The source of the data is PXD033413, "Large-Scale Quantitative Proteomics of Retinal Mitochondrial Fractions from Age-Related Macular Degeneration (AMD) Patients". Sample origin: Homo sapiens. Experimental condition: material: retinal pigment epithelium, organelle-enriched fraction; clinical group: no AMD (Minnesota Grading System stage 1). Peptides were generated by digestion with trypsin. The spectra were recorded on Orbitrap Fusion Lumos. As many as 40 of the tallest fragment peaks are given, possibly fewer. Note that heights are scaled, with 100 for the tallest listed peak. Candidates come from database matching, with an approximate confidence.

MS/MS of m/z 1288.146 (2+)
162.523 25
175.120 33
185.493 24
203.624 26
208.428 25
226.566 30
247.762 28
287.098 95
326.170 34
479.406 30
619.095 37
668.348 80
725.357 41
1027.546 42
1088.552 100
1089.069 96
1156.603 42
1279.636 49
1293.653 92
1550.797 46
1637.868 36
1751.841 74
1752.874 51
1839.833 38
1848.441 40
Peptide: DGNLPDIVNSGSLHEFLVNLHER (90%)
Mods: none
Chemical formula: C112H175N33O37
Calculated mass: 2574.2827 Da
Backbone bonds with an ion: 9 of 22
Taxon: Homo sapiens
Observed mass: 2574.277 Da
Order taken from the database: D1-N3, P5-I7, V8-N9, G11-L13, E15-V18, N19-E22
Labelled peaks: 175.12 (y1) | 668.35 (y5) | 1156.60 (y9) | 1293.65 (y10) | 1550.80 (y13) | 1637.87 (y14) | 1088.55 (y19(2+)) | 287.10 (b3) | 725.36 (b7) | 1279.64 (precursor-17(2+)) | 326.17 (internal LPD)